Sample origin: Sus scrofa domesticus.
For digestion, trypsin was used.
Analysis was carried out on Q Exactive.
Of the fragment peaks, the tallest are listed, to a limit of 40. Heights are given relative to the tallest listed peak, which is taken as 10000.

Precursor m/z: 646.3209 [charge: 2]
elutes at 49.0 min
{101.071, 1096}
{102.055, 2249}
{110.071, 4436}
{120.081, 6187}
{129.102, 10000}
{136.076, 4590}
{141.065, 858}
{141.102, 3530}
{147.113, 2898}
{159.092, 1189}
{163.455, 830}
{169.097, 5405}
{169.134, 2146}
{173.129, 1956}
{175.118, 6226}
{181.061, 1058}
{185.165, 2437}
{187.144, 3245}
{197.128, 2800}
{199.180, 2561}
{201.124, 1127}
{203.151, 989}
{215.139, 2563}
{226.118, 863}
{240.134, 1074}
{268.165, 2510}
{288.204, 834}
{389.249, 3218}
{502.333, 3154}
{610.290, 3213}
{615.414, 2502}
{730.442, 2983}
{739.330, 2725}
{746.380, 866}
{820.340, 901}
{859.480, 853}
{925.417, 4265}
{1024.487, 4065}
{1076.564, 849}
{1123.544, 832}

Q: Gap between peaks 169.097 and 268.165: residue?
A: Peak-to-peak difference 99.068; matches valine (V), residue mass 99.068.

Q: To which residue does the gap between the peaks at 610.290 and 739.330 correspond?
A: The gap equals 129.040 and corresponds to glutamate (E), which has a residue mass of 129.043.

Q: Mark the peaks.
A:
175.118	y1
610.290	y5
739.330	y6
925.417	y7
1024.487	y8
1123.544	y9
169.097	b2
268.165	b3
141.102	a2
102.055	immonium E
136.076	immonium Y
159.092	immonium W

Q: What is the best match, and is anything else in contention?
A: APVVWEGTYNR
Certainty: 90%

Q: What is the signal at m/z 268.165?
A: The peak at m/z 268.165 is assigned to b3, which represents the first 3 residues (APV), charge 1+.

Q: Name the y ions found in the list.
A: y1, y5, y6, y7, y8 and y9.